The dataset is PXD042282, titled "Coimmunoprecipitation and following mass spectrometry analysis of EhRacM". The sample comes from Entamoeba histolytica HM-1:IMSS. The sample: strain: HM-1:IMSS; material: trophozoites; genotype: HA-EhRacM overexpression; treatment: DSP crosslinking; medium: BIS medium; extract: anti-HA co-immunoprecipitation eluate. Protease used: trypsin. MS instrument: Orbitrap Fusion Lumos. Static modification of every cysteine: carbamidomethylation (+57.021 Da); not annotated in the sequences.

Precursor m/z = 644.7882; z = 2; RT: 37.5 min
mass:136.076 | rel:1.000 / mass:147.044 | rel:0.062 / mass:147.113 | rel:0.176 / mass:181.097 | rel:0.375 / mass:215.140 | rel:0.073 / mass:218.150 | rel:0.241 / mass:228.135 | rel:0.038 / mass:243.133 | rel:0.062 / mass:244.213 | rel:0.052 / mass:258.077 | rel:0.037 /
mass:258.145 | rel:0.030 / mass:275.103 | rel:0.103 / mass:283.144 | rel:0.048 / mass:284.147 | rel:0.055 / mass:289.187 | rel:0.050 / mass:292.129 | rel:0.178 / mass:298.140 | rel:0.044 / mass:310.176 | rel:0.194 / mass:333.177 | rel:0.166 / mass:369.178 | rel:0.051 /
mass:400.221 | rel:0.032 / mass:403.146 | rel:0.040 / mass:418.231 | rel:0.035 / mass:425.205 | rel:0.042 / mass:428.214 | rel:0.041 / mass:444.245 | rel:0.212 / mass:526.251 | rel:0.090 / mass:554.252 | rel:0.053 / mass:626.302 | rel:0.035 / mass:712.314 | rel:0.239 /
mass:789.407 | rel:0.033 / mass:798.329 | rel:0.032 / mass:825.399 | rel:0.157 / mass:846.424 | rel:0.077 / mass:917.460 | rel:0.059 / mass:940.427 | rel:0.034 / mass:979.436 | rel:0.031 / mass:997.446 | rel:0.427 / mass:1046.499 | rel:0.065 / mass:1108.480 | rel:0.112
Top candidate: YQGDIGETDYK (confidence 99%)
Modifications: none; Chemical formula: C56H81N13O22; Precursor error: -0.0 ppm; Share of listed intensity explained: 59%; Cleavages seen: 8 of 10; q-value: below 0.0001; Taxon: Entamoeba histolytica; Residues whose order the peaks leave open: Y1-Q2, G6-E7
Annotation:
mass:136.076 | rel:1.000 | label:immonium Y / mass:147.044 | rel:0.062 | label:none / mass:147.113 | rel:0.176 | label:y_1 / mass:181.097 | rel:0.375 | label:none / mass:215.140 | rel:0.073 | label:none / mass:218.150 | rel:0.241 | label:none / mass:228.135 | rel:0.038 | label:none / mass:243.133 | rel:0.062 | label:none / mass:244.213 | rel:0.052 | label:none / mass:258.077 | rel:0.037 | label:none /
mass:258.145 | rel:0.030 | label:none / mass:275.103 | rel:0.103 | label:b_2-NH3 / mass:283.144 | rel:0.048 | label:none / mass:284.147 | rel:0.055 | label:none / mass:289.187 | rel:0.050 | label:none / mass:292.129 | rel:0.178 | label:b_2 / mass:298.140 | rel:0.044 | label:none / mass:310.176 | rel:0.194 | label:y_2 / mass:333.177 | rel:0.166 | label:none / mass:369.178 | rel:0.051 | label:none /
mass:400.221 | rel:0.032 | label:none / mass:403.146 | rel:0.040 | label:internal-GETD / mass:418.231 | rel:0.035 | label:none / mass:425.205 | rel:0.042 | label:y_3 / mass:428.214 | rel:0.041 | label:none / mass:444.245 | rel:0.212 | label:none / mass:526.251 | rel:0.090 | label:y_4 / mass:554.252 | rel:0.053 | label:y_10-H2O²⁺ / mass:626.302 | rel:0.035 | label:none / mass:712.314 | rel:0.239 | label:y_6 /
mass:789.407 | rel:0.033 | label:none / mass:798.329 | rel:0.032 | label:none / mass:825.399 | rel:0.157 | label:y_7 / mass:846.424 | rel:0.077 | label:none / mass:917.460 | rel:0.059 | label:none / mass:940.427 | rel:0.034 | label:y_8 / mass:979.436 | rel:0.031 | label:y_9-H2O / mass:997.446 | rel:0.427 | label:y_9 / mass:1046.499 | rel:0.065 | label:none / mass:1108.480 | rel:0.112 | label:y_10-NH3
Apparently also in the isolation window: IEEAGGQVICGR (2+), giving b_2 243.133, y_7 789.407, y_8 846.424, y_9 917.460, y_10 1046.499